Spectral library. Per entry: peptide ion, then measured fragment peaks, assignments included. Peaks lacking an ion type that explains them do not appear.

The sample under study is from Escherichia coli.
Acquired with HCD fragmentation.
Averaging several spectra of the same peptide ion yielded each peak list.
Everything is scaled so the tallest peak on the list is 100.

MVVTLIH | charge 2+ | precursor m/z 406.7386
72.08 : 42 "immonium V"
74.06 : 7 "immonium T"
86.10 : 84 "immonium L/I"
104.05 : 54 "immonium M"
110.07 : 19 "immonium H"
156.08 : 77 "y1+"
171.15 : 4 "VV-CO internal"
173.13 : 19 "VT-CO internal"
183.11 : 3 "VT-H2O internal"
187.14 : 2 "TL-CO internal"
197.13 : 1 "TL-H2O internal"
199.14 : 2 "VV internal"
199.18 : 5 "LI-CO internal"
201.12 : 6 "VT internal"
203.12 : 100 "a2+"
215.14 : 4 "TL internal"
227.18 : 1 "LI internal"
231.12 : 21 "b2+"
251.15 : 3 "y2-H2O+"
269.16 : 21 "y2+"
282.18 : 2 "VVT-H2O internal"
296.20 : 21 "VTL-H2O internal"
300.19 : 3 "VVT internal"
314.21 : 7 "VTL internal"
382.24 : 6 "y3+"
413.28 : 2 "VVTL internal"
427.29 : 3 "VTLI internal"
483.29 : 11 "y4+"
564.35 : 2 "y5-H2O+"
582.36 : 14 "y5+"
681.43 : 2 "y6+"
Est. probability: 99%

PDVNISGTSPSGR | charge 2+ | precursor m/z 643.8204
112.09 : 4 "immonium R-NH3"
158.09 : 6 "y1-NH3+"
159.08 : 3 "GT internal"
175.12 : 24 "y1+"
183.11 : 3 "IS-H2O internal"
186.12 : 3 "VN-CO internal"
187.11 : 7 "DV-CO internal"
200.14 : 8 "NI-CO internal"
201.12 : 6 "IS internal"
213.09 : 100 "b2+"
214.12 : 9 "VN internal"
215.10 : 4 "DV internal"
228.13 : 5 "NI internal"
284.16 : 5 "a3+"
312.16 : 29 "b3+"
315.17 : 6 "NIS internal"
398.20 : 8 "a4+"
399.20 : 21 "y4-NH3+"
409.17 : 8 "b4-NH3+"
416.23 : 12 "y4+"
426.20 : 40 "b4+"
503.26 : 8 "y5+"
511.29 : 8 "a5+"
539.28 : 5 "b5+"
604.31 : 6 "y6+"
661.33 : 29 "y7+"
730.35 : 6 "y8-H2O+"
748.36 : 97 "y8+"
861.44 : 26 "y9+"
958.46 : 5 "y10-NH3+"
975.49 : 35 "y10+"
1074.55 : 14 "y11+"
1189.58 : 13 "y12+"
Est. probability: 99%

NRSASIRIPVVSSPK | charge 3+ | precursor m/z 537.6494
129.10 : 91 "y1-H2O+"
130.09 : 15 "y1-NH3+"
147.11 : 32 "y1+"
157.10 : 12 "y3-H2O++"
226.15 : 22 "y2-H2O+"
244.17 : 76 "y2+"
331.20 : 9 "y3+"
393.22 : 19 "b7++"
517.29 : 7 "y5+"
531.65 : 16 "p-H2O+++"
531.98 : 28 "p-NH3+++"
547.83 : 34 "b10++"
597.36 : 26 "b11++"
631.87 : 22 "b12-H2O++"
640.88 : 30 "b12++"
661.89 : 12 "y13-H2O++"
675.39 : 46 "b13-H2O++"
684.39 : 100 "b13++"
713.42 : 14 "y7+"
768.41 : 8 "b7-NH3+"
Est. probability: 99%